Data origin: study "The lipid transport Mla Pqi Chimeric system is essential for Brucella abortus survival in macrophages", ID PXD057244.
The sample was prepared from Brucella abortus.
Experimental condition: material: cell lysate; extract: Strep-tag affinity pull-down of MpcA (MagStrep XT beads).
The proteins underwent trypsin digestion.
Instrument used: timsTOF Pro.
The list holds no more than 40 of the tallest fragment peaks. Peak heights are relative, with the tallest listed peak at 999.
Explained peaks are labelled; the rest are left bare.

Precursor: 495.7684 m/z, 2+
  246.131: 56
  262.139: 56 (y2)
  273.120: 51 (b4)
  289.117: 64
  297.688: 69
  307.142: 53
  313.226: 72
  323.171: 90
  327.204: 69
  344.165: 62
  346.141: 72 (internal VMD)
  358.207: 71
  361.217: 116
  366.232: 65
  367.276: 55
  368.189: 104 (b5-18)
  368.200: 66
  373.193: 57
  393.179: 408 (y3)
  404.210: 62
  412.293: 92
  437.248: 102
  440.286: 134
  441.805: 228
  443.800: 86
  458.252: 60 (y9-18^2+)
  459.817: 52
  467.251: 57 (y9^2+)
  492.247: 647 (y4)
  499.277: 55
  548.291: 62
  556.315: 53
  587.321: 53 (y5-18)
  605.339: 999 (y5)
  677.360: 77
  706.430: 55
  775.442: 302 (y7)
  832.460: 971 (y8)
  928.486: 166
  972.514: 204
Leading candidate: GTGGLIVMDK (very high, 99%)
Monoisotopic mass: 989.5216 Da | Share of listed intensity explained: 61% | Bond coverage: 8 of 9 | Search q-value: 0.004 | Protein's organism: Brucella abortus | Neutral mass: 989.522 Da | Specificity: one end was not made by the enzyme